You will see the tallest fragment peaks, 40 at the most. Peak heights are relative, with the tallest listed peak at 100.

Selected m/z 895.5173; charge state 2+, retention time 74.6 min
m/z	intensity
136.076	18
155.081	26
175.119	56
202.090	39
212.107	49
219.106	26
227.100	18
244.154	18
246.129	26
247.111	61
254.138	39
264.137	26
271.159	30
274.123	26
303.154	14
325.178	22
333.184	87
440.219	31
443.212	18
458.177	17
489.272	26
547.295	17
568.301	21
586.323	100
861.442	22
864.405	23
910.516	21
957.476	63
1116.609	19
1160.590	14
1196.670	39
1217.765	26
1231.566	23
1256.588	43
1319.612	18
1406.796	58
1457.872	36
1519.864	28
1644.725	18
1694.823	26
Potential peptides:
- NRLPLPGLTVALPDSAR	0.90
PTMs: none; Precursor error: -0.5 ppm; Matched intensity: 24%; Source protein: Isoleucine--tRNA ligase (ileS, Q8NNP0); Location: 846-862; Protein's organism: Corynebacterium glutamicum; Precursor neutral mass: 1789.020 Da
Labelled peaks:
y_1	175.12
y_3	333.18
y_12	1196.67
y_14	1406.80
y_15	1519.86
b_14	1457.87

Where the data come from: Species: Corynebacterium glutamicum ATCC 13032. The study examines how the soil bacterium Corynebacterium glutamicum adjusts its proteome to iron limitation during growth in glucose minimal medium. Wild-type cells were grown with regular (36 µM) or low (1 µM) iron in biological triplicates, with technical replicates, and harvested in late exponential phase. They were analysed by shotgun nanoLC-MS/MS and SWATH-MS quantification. The sample: strain: ATCC 13032; genotype: wild type; material: cells; medium: glucose minimal medium; time: late exponential phase; treatment: regular iron; dose: 36 µM iron. Enzyme used for proteolysis: trypsin. Spectrometer: TripleTOF 6600.